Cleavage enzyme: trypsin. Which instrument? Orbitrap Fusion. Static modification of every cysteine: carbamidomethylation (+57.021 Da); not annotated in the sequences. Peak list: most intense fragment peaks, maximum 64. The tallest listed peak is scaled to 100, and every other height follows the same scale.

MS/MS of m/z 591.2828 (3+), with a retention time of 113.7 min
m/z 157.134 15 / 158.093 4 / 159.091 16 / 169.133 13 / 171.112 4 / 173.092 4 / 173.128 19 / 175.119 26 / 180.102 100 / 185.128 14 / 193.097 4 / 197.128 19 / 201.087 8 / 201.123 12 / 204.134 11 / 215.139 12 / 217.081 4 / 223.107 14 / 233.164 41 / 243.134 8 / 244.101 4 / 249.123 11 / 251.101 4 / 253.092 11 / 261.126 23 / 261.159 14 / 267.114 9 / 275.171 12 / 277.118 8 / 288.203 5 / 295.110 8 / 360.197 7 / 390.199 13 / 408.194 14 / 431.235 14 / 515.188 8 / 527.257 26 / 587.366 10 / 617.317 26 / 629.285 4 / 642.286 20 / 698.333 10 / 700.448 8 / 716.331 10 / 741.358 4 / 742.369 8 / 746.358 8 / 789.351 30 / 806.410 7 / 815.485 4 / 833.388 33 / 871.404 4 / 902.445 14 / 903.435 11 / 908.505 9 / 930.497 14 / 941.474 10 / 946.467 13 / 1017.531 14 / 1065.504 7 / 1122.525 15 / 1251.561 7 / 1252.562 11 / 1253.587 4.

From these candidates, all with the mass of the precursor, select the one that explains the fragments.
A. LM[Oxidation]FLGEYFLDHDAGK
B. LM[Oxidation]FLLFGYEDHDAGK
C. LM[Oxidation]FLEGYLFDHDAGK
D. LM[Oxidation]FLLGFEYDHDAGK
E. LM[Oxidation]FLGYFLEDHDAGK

C = LM[Oxidation]FLEGYLFDHDAGK.

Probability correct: 0.99
Fragment annotation:
y2	204.13
y3	275.17
y4	390.20
y5	527.26
y6	642.29
y7	789.35
y8	902.45
y9	1065.50
y10	1122.53
y11	1251.56
b2	261.13
b3	408.19
b2-CH4SO	197.13
b7-CH4SO	806.41
FDHD internal	515.19
y11 isotope	1252.56